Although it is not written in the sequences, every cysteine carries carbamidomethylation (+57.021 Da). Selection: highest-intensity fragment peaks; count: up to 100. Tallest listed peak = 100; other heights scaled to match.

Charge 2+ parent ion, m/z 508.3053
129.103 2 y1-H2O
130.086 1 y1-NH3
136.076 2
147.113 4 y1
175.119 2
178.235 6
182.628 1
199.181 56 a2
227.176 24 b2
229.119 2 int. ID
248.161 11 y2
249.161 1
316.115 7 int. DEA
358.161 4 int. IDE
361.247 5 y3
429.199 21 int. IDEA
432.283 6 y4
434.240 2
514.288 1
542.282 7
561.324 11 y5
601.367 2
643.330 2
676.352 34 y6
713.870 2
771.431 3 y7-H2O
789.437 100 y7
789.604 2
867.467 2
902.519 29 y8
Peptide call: ILIDEAITK (confident)
Modified residues: none | Formula: C46H82N10O15 | Monoisotopic mass: 1014.5961 Da | Explained intensity: 91% | Protein: serine--tRNA ligase (LOC113505465, A0A7E5WV00) | Order taken from the database: none

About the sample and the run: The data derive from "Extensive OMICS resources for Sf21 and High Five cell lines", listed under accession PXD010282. Species in the dataset: Spodoptera frugiperda and Trichoplusia ni. Digested with trypsin. Note that fragments of known charge are reported as if singly charged.